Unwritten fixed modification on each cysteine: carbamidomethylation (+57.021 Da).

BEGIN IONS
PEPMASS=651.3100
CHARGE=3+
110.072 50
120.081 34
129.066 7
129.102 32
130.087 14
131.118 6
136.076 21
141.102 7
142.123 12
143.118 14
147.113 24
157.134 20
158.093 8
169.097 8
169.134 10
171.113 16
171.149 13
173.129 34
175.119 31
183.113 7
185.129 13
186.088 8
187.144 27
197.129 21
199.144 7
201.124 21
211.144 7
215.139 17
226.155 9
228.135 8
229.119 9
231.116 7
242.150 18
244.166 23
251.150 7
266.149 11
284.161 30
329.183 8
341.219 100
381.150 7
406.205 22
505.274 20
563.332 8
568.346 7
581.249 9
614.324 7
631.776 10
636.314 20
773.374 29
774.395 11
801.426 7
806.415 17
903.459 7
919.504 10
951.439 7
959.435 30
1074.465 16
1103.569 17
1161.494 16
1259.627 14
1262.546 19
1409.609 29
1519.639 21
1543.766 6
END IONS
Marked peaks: 110.072 [Imm-H]; 120.081 [Imm-F]; 158.093 [y1-NH3]; 173.129 [int. SL-CO]; 175.119 [y1]; 183.113 [int. SL-H2O]; 187.144 [a2]; 197.129 [b2-H2O]; 201.124 [int. SL]; 215.139 [b2]; 231.116 [int. MV]; 242.150 [int. LQ]; 284.161 [b3-H2O]; 329.183 [int. SLQ]; 406.205 [y4]; 505.274 [y5]; 581.249 [y11++]; 631.776 [y12++]; 636.314 [y6]; 773.374 [y7]; 959.435 [y9]; 1074.465 [y10]; 1161.494 [y11]; 1262.546 [y12]; 1409.609 [y13]
Proposed peptide: ITSLQFTSDGEHMVSSGR [confident]
Modifications: none
Monoisotopic mass: 1950.9105 Da
Error: -1.2 ppm
Bond coverage: 11 of 17
Species: Spodoptera frugiperda
Precursor neutral mass: 1950.908 Da
Residues whose order the peaks leave open: I1-T2, S3-Q5, G10-E11, S15-G17

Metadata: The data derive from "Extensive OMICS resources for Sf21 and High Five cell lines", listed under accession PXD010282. The study's record names Spodoptera frugiperda and Trichoplusia ni. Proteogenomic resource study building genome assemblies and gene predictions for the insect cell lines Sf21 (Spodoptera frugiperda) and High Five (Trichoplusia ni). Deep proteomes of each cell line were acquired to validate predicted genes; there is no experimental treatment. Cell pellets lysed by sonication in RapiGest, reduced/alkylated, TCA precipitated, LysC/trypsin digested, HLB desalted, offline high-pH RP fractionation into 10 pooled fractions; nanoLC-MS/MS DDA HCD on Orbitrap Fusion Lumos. Recorded for this sample: strain: Sf21; material: cells; extract: tryptic peptides, high pH reversed-phase prefractionated; method: MaxQuant Andromeda peak list, HCD FTMS. Protease for the digest: trypsin. The software merged each recognised isotope cluster into one peak at charge 1.